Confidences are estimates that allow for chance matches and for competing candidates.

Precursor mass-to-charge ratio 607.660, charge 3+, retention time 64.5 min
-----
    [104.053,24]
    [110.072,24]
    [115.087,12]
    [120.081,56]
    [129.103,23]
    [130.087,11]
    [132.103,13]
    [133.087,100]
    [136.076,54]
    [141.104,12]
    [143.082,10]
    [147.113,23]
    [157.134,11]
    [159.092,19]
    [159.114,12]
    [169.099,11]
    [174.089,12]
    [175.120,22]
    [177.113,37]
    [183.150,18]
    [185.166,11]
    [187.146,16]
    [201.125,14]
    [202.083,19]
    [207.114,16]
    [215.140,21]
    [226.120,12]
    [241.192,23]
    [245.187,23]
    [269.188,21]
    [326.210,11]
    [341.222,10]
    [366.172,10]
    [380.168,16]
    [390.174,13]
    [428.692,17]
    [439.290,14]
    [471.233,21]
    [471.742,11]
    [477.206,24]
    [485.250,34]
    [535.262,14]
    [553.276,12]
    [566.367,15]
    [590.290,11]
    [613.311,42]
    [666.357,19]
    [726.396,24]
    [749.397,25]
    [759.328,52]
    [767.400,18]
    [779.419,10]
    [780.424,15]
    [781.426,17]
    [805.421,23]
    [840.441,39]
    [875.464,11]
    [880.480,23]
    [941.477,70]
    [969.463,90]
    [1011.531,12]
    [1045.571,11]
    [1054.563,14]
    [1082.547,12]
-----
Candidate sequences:
* NSHTILTLTNLQYFR - 99%
Elemental formula: C82H129N23O24; Theoretical neutral mass: 1819.9581 Da; Cleavages seen: 10 of 14; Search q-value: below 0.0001; Organism: Saccharomyces cerevisiae; Stretches of unproven order: N1-S2, H3-I5, Y13-F14
Fragment matches:
-----
    [104.053,24] [none]
    [110.072,24] [H immonium]
    [115.087,12] [none]
    [120.081,56] [F immonium]
    [129.103,23] [none]
    [130.087,11] [none]
    [132.103,13] [none]
    [133.087,100] [none]
    [136.076,54] [Y immonium]
    [141.104,12] [none]
    [143.082,10] [none]
    [147.113,23] [none]
    [157.134,11] [none]
    [159.092,19] [none]
    [159.114,12] [none]
    [169.099,11] [none]
    [174.089,12] [a2]
    [175.120,22] [y1]
    [177.113,37] [none]
    [183.150,18] [none]
    [185.166,11] [none]
    [187.146,16] [none]
    [201.125,14] [none]
    [202.083,19] [b2]
    [207.114,16] [none]
    [215.140,21] [none]
    [226.120,12] [none]
    [241.192,23] [none]
    [245.187,23] [none]
    [269.188,21] [none]
    [326.210,11] [none]
    [341.222,10] [none]
    [366.172,10] [none]
    [380.168,16] [none]
    [390.174,13] [none]
    [428.692,17] [none]
    [439.290,14] [none]
    [471.233,21] [none]
    [471.742,11] [none]
    [477.206,24] [none]
    [485.250,34] [y3]
    [535.262,14] [b5-H2O]
    [553.276,12] [b5]
    [566.367,15] [none]
    [590.290,11] [none]
    [613.311,42] [y4]
    [666.357,19] [b6]
    [726.396,24] [y5]
    [749.397,25] [b7-H2O]
    [759.328,52] [none]
    [767.400,18] [b7]
    [779.419,10] [none]
    [780.424,15] [none]
    [781.426,17] [none]
    [805.421,23] [none]
    [840.441,39] [y6]
    [875.464,11] [none]
    [880.480,23] [b8]
    [941.477,70] [y7]
    [969.463,90] [none]
    [1011.531,12] [none]
    [1045.571,11] [none]
    [1054.563,14] [y8]
    [1082.547,12] [none]
-----

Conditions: The sample under study is from Saccharomyces cerevisiae. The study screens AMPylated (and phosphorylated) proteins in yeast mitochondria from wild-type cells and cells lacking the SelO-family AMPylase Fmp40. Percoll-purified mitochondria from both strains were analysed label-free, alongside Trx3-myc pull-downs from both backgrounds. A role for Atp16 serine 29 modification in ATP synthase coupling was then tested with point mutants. The sample: material: mitochondria; method: Orbitrap Exploris 480, DDA positive mode. The proteins were cleaved with trypsin.